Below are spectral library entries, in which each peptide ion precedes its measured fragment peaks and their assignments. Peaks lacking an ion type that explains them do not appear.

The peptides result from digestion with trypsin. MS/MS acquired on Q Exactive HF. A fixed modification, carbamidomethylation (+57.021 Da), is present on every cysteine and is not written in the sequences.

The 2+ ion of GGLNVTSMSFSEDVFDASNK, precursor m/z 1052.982
147.11 45 y1
183.11 18 int. VT-H2O
186.12 44 int. NV-CO
200.14 15 a3
201.12 16 int. VT
214.12 45 int. NV
228.13 100 b3
261.16 39 y2
285.15 15 int. GLN
325.15 14 b4-NH3
342.18 70 b4
348.19 37 y3
413.25 32 a5
419.22 88 y4
424.21 38 b5-NH3
441.25 38 b5
534.25 54 y5
681.32 97 y6
780.39 73 y7
895.40 17 y8
1093.47 14 y10-H2O
1111.49 53 y10
1258.56 55 y11
1345.59 61 y12
1476.62 34 y13
1563.65 52 y14
1664.70 61 y15
Match probability: 99%

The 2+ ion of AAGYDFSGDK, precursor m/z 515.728
84.08 28 immonium K-NH3
115.09 100 a2
120.08 20 immonium F
129.10 45 y1-H2O
130.09 12 y1-NH3
136.08 62 immonium Y
143.08 57 b2
147.11 32 y1
200.10 14 b3
319.16 19 y3
336.12 11 int. GYD
406.19 30 y4
553.26 26 y5
668.29 30 y6
888.37 23 y8
Match probability: 99%

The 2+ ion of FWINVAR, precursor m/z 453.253
72.08 34 immonium V
86.10 100 immonium L/I
120.08 91 immonium F
158.09 4 y1-NH3
159.09 15 immonium W
175.12 25 y1
200.14 5 int. IN-CO
214.12 5 int. NV
228.13 11 int. IN
229.13 5 y2-NH3
306.16 28 a2
327.20 6 int. INV
334.15 11 b2
345.22 5 y3
459.27 23 y4
572.35 51 y5
758.43 6 y6
Match probability: 99%